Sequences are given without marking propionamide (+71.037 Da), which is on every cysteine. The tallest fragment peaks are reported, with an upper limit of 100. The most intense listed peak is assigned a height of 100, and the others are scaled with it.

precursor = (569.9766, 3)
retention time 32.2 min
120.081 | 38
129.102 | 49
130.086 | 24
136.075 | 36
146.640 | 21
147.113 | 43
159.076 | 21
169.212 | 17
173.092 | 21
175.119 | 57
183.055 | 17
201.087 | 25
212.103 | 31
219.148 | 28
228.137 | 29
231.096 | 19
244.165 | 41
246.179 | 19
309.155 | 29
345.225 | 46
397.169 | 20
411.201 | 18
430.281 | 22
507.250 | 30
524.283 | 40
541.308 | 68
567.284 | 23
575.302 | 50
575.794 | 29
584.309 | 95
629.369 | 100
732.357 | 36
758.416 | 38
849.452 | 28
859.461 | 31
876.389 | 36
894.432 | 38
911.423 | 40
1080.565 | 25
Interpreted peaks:
y_1 +R	175.119
y_3 +GI	345.225
y_6 +GNI	629.369
y_7 +E	758.416
y_8 +T	859.461
y_11++ +PPN	584.309
b_5	541.308
b_8 +PPN	849.452
y_11-H2O++	575.302
y_11-NH3++	575.794
b_5-NH3	524.283
internal-PN	212.103
internal-TE	231.096
internal-PPN	309.155
Best match: KGNIQPPNTEGNIGIR
Conf.: 90%
Mods: none
Molecular formula: C72H122N24O24
Calculated monoisotopic mass: 1706.9064 Da
Precursor error: +0.9 ppm
Matched intensity: 48%
Bond coverage: 6 of 15
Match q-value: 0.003
From protein: Acyl-coenzyme A synthetase ACSM1, mitochondrial (ACSM1, Q9BEA2)
Residues: 404-419
Measured neutral mass: 1706.908 Da

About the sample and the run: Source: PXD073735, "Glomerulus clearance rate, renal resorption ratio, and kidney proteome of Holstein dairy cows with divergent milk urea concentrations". The biological material was derived from Bos taurus. Conditions of this sample: strain: German Holstein; material: kidney cortex and medulla; medium: total mixed ration, 15% crude protein. Protein digestion was performed with trypsin. Source instrument: Q Exactive HF.